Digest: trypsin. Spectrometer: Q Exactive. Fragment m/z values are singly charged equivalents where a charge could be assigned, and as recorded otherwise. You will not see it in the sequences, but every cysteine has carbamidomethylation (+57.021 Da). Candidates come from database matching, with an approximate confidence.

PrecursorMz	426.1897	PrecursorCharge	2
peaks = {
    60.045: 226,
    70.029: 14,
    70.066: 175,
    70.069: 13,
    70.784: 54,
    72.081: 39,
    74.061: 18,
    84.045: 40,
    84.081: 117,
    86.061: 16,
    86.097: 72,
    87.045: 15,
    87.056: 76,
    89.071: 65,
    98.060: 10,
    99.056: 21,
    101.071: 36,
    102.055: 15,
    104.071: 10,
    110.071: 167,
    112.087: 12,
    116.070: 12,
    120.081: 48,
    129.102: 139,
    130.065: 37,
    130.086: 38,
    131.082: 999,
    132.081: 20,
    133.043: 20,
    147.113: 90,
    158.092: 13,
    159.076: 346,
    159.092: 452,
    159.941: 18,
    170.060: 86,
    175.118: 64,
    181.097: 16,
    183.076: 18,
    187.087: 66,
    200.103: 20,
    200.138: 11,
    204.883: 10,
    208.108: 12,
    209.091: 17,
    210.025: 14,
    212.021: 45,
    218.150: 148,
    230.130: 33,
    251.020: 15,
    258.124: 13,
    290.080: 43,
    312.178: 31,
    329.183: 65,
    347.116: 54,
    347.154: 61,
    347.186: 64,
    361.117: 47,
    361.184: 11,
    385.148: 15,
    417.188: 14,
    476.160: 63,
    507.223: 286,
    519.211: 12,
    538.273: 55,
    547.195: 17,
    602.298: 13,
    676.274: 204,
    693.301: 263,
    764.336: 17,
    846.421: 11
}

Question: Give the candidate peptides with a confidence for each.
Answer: SAWCEAK
Confidence: secure

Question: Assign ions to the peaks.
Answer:
m/z 147.11: y1
m/z 218.15: y2
m/z 507.22: y4
m/z 693.30: y5
m/z 347.15: y5(2+)
m/z 764.34: y6
m/z 159.08: b2
m/z 129.10: y1-H2O
m/z 130.09: y1-NH3
m/z 200.14: y2-H2O
m/z 329.18: y3-H2O
m/z 676.27: y5-NH3
m/z 60.05: a1
m/z 131.08: a2
m/z 417.19: p-H2O(2+)
m/z 230.13: internal AW-CO
m/z 258.12: internal AW
m/z 290.08: internal CE
m/z 347.12: internal WC
m/z 361.12: internal CEA
m/z 476.16: internal WCE
m/z 547.20: internal AWCE
m/z 84.05: immonium E-H2O
m/z 84.08: immonium K-NH3
m/z 102.06: immonium E
m/z 133.04: immonium C(cam)
m/z 159.09: immonium W